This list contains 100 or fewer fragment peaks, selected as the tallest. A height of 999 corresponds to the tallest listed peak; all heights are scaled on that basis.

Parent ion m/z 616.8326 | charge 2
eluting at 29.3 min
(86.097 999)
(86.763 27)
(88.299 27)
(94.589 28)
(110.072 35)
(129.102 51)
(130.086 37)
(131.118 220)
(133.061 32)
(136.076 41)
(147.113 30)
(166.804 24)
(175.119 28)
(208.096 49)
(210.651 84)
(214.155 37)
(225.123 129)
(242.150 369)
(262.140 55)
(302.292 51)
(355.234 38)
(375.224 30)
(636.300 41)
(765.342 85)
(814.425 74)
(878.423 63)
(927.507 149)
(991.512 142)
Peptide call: IQLIENM[+15.9949]LDK
Certainty: secure, 99%
PTMs: oxidation on M7; Theoretical neutral mass: 1231.6482 Da; Precursor error: +2.0 ppm; Cleavages seen: 7 of 9; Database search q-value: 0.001; Order not shown by the fragments: I1-Q2, N6-M7
Assignments: {"imm(L/I)": 86.097, "b2": 242.150, "y8": 991.512, "b2-NH3": 225.123, "y6": 765.342, "y7-CH4SO": 814.425, "y7": 878.423, "y2": 262.140, "y1-H2O": 129.102, "y5": 636.300, "b3": 355.234, "a2": 214.155, "y1-NH3": 130.086, "y1": 147.113, "y3": 375.224}

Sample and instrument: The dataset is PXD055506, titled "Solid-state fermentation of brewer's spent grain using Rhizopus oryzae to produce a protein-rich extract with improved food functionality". Species listed for the study: Hordeum vulgare and Rhizopus arrhizus. Sample conditions: treatment: solid-state fermentation with Rhizopus oryzae; material: brewer's spent grain. Peptides were generated by digestion with trypsin. Mass spectrometer Q Exactive HF, fragmentation HCD.